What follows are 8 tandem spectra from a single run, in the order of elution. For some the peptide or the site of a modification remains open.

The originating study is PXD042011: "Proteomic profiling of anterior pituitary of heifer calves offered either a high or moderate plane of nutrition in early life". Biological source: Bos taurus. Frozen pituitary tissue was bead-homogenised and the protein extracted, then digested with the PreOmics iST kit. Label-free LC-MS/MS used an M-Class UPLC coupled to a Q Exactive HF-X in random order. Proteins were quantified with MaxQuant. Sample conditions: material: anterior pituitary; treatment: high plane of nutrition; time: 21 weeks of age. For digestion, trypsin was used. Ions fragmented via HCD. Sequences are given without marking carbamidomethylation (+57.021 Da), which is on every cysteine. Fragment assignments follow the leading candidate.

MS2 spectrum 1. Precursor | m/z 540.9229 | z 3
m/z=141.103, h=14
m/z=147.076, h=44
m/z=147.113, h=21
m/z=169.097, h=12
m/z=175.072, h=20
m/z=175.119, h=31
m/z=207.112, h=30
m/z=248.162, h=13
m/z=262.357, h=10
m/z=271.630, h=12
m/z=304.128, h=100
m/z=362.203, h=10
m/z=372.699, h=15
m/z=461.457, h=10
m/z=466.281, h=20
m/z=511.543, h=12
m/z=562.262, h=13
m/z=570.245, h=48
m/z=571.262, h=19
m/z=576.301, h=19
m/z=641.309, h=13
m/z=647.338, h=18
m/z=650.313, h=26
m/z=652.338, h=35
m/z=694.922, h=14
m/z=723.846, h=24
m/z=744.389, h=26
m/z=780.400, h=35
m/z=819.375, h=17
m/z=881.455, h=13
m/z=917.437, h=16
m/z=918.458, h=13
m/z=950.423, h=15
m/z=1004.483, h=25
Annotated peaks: 175.119 y1 +R, 652.338 y5, 780.400 y6 +Q, 1004.483 y8 +SH, 650.313 y11++ +SAH, 723.846 y12++ +F, 175.072 b2 +SS, 641.309 y11-H2O++, 304.128 b3-H2O, 147.076 a2
Assignment: SSFSAHSHQSQVYR
Match confidence: probable

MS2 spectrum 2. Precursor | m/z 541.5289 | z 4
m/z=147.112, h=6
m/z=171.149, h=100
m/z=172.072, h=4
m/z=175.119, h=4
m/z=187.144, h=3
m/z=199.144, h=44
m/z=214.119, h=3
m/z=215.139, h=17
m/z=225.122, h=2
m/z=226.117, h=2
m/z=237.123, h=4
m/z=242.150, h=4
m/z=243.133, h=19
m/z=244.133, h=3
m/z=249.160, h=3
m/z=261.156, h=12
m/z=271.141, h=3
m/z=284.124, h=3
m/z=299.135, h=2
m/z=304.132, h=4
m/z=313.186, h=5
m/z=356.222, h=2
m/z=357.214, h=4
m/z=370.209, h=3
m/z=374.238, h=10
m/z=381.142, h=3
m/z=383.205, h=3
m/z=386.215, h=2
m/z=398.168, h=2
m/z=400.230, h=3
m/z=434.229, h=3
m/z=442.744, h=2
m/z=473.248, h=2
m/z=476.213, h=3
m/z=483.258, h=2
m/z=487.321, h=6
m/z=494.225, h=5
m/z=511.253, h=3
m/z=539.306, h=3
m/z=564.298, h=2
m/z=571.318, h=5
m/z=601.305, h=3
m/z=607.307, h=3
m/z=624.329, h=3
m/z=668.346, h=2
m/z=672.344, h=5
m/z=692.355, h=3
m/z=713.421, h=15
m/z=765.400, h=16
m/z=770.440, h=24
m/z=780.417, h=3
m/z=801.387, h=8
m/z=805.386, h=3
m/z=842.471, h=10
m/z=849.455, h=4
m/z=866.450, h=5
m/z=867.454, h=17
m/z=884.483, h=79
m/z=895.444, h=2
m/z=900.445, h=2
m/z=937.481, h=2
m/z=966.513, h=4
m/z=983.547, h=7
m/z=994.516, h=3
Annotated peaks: 175.119 y1 +R, 386.215 y3 +PN, 473.248 y4 +S, 237.123 y4++, 601.305 y5 +Q, 672.344 y6 +A, 801.387 y7 +E, 900.445 y8 +V
Assignment: HRIELTVDGNQVEAQSPNR
Match confidence: probable
Apparently also in the isolation window: VVNGPEILNK (2+), giving 147.112 y1, 199.144 b2, 261.156 y2, 313.186 b3, 370.209 b4, 374.238 y3, 487.321 y4, 713.421 y6, 770.440 y7, 884.483 y8, 983.547 y9

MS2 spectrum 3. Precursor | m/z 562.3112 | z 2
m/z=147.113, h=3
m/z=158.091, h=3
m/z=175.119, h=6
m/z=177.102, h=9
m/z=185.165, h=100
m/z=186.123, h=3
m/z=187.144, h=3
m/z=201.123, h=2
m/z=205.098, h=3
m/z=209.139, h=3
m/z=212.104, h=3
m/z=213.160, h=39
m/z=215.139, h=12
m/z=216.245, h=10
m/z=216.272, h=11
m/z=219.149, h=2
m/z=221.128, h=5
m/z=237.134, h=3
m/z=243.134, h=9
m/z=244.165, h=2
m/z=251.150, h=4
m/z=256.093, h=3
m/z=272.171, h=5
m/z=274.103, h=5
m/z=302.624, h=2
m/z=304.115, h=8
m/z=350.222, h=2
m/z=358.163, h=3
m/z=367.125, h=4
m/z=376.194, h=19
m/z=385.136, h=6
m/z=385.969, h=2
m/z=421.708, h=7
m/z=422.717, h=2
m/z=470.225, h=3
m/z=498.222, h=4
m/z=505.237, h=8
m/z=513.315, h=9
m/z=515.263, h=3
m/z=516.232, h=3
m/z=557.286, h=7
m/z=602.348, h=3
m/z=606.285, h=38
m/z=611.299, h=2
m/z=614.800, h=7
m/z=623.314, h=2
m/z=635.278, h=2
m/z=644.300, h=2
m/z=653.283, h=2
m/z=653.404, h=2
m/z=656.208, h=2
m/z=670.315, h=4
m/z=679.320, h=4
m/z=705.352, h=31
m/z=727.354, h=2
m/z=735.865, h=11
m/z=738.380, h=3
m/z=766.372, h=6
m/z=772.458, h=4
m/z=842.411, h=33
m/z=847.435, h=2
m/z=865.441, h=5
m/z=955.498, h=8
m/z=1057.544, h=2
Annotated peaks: 147.113 y1 +K, 244.165 y2 +P, 602.348 y5 +ETK, 772.458 y7 +GL, 205.098 b2 +GF, 177.102 a2
Assignment: GFFGLETKPK
Match confidence: probable

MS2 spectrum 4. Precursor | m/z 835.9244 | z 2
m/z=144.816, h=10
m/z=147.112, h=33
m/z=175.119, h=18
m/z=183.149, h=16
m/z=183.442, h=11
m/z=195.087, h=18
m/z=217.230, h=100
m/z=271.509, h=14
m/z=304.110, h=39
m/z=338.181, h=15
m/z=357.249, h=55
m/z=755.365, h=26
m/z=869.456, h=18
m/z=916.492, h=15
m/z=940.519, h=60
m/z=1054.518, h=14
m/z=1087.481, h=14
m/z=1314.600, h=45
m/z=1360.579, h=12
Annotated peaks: 147.112 y1 +K, 357.249 y3 +PL, 916.492 y8, 755.365 b7, 1054.518 b10 +LGE, 1314.600 b12 +ME
Assignment: TLDRPGDLGEMEPLK
Match confidence: probable

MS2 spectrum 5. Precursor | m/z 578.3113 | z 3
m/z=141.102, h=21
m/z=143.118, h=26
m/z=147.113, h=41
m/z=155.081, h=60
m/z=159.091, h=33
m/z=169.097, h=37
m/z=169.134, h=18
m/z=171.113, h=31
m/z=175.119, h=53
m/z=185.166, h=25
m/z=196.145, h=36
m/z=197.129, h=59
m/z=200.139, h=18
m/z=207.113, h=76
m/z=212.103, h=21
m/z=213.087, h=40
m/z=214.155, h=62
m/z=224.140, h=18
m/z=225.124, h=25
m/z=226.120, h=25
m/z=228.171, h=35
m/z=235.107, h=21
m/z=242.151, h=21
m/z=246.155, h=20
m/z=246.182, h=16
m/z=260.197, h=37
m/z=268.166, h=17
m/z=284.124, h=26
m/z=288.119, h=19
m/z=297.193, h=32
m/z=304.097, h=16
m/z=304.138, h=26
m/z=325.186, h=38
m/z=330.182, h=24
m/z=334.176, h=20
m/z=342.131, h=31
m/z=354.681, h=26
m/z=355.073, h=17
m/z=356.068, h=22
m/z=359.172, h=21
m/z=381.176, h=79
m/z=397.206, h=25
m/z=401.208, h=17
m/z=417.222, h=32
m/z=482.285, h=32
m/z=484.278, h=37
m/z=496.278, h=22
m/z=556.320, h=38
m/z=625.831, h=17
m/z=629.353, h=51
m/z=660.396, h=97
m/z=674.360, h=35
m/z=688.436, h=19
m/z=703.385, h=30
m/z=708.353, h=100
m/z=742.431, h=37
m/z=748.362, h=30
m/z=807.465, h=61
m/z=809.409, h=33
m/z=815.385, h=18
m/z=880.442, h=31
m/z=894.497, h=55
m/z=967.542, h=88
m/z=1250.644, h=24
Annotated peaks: 175.119 y1 +R, 246.155 y2 +A, 482.285 y4 +HV, 629.353 y5 +F, 742.431 y6 +L, 967.542 y8 +PQ, 484.278 y8++, 1250.644 y11 +PAD, 625.831 y11++, 674.360 y12++ +P, 242.151 b2 +QL, 224.140 b2-H2O, 225.124 b2-NH3, 748.362 b8-H2O, 214.155 a2, 284.124 PAD internal, 381.176 PPAD internal
Assignment: QLSGPPADPQLFHVAR
Match confidence: confident

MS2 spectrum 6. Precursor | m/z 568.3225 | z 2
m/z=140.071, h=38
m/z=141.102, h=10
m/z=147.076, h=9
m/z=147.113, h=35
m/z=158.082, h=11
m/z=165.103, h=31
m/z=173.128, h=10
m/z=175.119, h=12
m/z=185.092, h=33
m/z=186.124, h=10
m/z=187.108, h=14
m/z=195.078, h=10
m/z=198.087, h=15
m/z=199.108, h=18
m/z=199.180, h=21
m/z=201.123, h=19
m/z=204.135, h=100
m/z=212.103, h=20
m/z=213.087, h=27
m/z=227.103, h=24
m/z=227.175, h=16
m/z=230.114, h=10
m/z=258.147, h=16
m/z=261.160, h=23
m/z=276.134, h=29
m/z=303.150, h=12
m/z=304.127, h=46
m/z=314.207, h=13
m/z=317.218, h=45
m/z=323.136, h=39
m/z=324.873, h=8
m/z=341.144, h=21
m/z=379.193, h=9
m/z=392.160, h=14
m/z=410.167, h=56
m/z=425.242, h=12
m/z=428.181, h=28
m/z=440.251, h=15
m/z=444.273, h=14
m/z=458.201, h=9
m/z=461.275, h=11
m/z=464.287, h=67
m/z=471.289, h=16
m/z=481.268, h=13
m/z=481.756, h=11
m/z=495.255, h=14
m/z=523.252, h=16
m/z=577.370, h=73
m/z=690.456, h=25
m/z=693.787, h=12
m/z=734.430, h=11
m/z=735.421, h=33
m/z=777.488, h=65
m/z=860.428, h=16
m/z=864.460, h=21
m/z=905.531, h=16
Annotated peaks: 147.113 y1 +K, 204.135 y2 +G, 317.218 y3 +L, 464.287 y4 +F, 577.370 y5 +I, 690.456 y6 +I, 777.488 y7 +S, 186.124 y2-H2O, 187.108 y2-NH3, 444.273 y8-H2O++, 213.087 b2-H2O, 341.144 b3-H2O, 428.181 b4-H2O, 314.207 SII internal, 461.275 SIIF internal
Assignment: ETQSIIFLGK
Match confidence: confident

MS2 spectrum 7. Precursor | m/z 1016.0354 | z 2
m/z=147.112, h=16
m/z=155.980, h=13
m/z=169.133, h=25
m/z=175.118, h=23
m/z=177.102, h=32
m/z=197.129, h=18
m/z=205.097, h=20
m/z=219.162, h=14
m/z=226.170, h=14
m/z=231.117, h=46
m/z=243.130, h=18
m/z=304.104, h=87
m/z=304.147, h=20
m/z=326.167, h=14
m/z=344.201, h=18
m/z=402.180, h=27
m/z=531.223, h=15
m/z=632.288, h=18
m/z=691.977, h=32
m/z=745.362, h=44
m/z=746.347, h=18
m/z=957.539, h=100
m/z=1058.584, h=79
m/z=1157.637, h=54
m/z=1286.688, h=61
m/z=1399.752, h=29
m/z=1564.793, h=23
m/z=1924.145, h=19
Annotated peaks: 175.118 y1 +R, 957.539 y9, 1058.584 y10 +T, 1157.637 y11 +V, 1286.688 y12 +E, 1399.752 y13 +L, 231.117 b2 +VM, 344.201 b3 +I, 632.288 b5 +CQ, 745.362 b6 +L, 402.180 ICQ internal, 531.223 CQLE internal
Assignment: VMICQLEVTPATSLEALR
Match confidence: probable

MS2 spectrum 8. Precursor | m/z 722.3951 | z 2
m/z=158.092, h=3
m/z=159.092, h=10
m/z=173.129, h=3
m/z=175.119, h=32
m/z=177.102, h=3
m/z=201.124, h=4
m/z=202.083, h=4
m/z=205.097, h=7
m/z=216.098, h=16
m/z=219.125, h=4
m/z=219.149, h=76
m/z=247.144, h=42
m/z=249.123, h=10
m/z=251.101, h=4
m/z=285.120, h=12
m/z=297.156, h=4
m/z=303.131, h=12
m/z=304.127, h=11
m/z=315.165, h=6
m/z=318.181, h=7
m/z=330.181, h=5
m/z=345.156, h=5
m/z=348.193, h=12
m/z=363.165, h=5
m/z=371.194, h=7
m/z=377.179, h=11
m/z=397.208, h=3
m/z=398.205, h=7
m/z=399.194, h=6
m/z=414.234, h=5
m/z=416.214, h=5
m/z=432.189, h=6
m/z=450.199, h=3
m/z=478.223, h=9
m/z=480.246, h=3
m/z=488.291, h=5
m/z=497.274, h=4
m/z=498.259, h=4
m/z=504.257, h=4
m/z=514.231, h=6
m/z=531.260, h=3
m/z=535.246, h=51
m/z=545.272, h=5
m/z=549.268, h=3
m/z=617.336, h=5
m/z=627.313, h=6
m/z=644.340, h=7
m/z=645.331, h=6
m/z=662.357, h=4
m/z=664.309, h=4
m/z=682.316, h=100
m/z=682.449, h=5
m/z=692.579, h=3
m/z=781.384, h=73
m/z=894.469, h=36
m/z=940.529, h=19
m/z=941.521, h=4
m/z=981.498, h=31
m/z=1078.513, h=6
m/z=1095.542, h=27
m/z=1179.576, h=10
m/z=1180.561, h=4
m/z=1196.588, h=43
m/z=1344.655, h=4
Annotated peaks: 488.291 y4, 940.529 y9, 205.097 b2 +GF, 318.181 b3 +L, 504.257 b4 +W, 177.102 a2, 159.092 immonium W
Assignment: GFLWPGLNAPLMK
Match confidence: possible
Apparently also in the isolation window: VFTNSLVFGTSDR (2+), giving 175.119 y1, 247.144 b2, 348.193 b3, 377.179 y3, 478.223 y4, 535.246 y5, 549.268 b5, 682.316 y6, 781.384 y7, 894.469 y8, 981.498 y9, 1095.542 y10, 1196.588 y11